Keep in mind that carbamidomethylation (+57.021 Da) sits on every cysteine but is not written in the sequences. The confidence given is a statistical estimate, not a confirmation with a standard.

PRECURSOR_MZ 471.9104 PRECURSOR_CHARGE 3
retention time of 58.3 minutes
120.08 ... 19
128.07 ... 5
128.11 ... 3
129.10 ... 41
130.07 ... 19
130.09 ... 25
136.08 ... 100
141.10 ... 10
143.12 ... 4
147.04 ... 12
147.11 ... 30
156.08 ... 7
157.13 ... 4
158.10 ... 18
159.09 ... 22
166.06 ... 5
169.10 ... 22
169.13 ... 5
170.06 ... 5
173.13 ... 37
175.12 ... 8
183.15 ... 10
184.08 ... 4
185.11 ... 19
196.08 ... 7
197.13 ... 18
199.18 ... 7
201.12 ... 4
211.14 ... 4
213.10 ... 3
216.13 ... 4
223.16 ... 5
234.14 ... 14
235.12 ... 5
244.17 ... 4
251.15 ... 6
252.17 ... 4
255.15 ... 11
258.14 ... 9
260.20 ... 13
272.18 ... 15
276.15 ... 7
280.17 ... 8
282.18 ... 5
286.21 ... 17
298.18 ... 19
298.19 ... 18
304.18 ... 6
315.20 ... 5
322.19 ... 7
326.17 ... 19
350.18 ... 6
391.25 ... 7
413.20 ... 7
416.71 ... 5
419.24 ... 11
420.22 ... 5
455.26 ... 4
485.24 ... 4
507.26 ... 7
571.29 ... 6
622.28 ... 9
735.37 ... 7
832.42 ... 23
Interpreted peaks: 147.11 y1 +K; 234.14 y2 +S; 420.22 y3 +W; 507.26 y4 +S; 622.28 y5 +D; 735.37 y6 +L; 832.42 y7 +P; 416.71 y7^2; 485.24 y8^2 +H; 129.10 y1-18; 130.09 y1-17; 216.13 y2-18; 282.18 PAI internal; 322.19 AIH internal; 326.17 PLD internal; 413.20 PLDS internal; 419.24 PAIH internal; 136.08 imm Y; 159.09 imm W
Peptide call: YPAIHPLDSWSK - very strong, 99%
PTMs: none
Chemical formula: C67H96N16O18
Monoisotopic mass: 1412.7089 Da
Bonds covered: 8 of 11
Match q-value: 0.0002
From protein: V-type ATP synthase alpha chain (atpA, Q73M28)
Residues: 430-441
Protein's organism: Treponema denticola
Residues whose order the peaks leave open: Y1-I4

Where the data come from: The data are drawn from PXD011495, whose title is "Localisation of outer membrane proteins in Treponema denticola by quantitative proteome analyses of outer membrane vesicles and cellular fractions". The origin of the sample is Treponema denticola ATCC 35405. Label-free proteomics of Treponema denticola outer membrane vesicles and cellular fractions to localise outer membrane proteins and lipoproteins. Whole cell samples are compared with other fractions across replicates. The sample: strain: ATCC 35405. enzyme=trypsin. Mass spectrometer used: Q Exactive.